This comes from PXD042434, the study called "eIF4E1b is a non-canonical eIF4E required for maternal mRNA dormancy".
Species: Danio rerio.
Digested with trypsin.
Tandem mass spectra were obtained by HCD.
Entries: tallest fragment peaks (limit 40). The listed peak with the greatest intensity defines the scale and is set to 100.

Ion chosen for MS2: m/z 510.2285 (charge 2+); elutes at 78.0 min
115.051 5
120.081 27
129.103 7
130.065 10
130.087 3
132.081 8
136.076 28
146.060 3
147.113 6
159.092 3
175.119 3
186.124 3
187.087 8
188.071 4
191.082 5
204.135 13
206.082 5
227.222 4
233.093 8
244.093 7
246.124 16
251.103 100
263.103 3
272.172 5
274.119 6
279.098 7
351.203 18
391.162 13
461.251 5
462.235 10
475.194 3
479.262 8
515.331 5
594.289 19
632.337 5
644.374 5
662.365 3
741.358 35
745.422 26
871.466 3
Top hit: DYFDQFGK (99%)
Formula: C48H62N10O15
Calculated monoisotopic mass: 1018.4396 Da
Bonds covered: 6 of 7
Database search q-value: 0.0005
Protein: Heterogeneous nuclear ribonucleoprotein A1 (hnrnpa1b, Q803K3)
Protein positions: 142-149
Order not shown by the fragments: D1-Y2
Assignments:
115.051 5 ?
120.081 27 immonium F
129.103 7 y1-H2O
130.065 10 ?
130.087 3 y1-NH3
132.081 8 ?
136.076 28 immonium Y
146.060 3 ?
147.113 6 y1
159.092 3 ?
175.119 3 ?
186.124 3 y2-H2O
187.087 8 ?
188.071 4 ?
191.082 5 ?
204.135 13 y2
206.082 5 ?
227.222 4 ?
233.093 8 ?
244.093 7 internal DQ
246.124 16 ?
251.103 100 a2
263.103 3 internal FD
272.172 5 ?
274.119 6 ?
279.098 7 b2
351.203 18 y3
391.162 13 internal FDQ
461.251 5 y4-H2O
462.235 10 y4-NH3
475.194 3 ?
479.262 8 y4
515.331 5 ?
594.289 19 y5
632.337 5 ?
644.374 5 ?
662.365 3 ?
741.358 35 y6
745.422 26 ?
871.466 3 ?